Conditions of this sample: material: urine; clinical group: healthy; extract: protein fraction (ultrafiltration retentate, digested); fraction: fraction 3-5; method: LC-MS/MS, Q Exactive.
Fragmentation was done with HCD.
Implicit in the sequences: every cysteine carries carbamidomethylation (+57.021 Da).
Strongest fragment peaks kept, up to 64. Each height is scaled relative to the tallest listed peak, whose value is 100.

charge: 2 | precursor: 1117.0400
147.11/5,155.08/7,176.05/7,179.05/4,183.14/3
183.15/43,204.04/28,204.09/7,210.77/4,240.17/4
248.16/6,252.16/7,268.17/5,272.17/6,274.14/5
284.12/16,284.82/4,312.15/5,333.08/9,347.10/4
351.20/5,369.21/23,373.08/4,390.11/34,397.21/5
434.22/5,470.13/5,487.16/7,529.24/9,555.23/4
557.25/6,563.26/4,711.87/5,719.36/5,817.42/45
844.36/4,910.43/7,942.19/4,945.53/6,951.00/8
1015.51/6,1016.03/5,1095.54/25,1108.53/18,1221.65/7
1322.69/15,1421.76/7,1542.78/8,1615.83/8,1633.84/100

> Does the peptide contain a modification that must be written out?
Yes, carbamylation on the N-terminus.

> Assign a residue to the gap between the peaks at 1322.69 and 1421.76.
gap=99.07; residue=valine (V); residue mass=99.07

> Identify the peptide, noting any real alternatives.
[Carbamyl]-CEGPIPDVTFELLREGETK
P(correct): 0.99

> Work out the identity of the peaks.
{"y1": 147.11, "y2": 248.16, "y4": 434.22, "y5": 563.26, "y6": 719.36, "y8": 945.53, "y10": 1221.65, "y11": 1322.69, "y12": 1421.76, "y14": 1633.84, "y14++": 817.42, "y17++": 951.00, "b1": 204.04, "b2": 333.08, "b3": 390.11, "b4": 487.16, "y14-H2O": 1615.83, "a1": 176.05, "precursor-NH3++": 1108.53, "internal GP": 155.08, "internal GPI": 268.17, "internal EGP": 284.12, "internal PDV": 312.15, "internal EGPI": 397.21}

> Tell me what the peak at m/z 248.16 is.
The peak at m/z 248.16 comes from y2, that is, the last 2 residues (TK), charge 1+.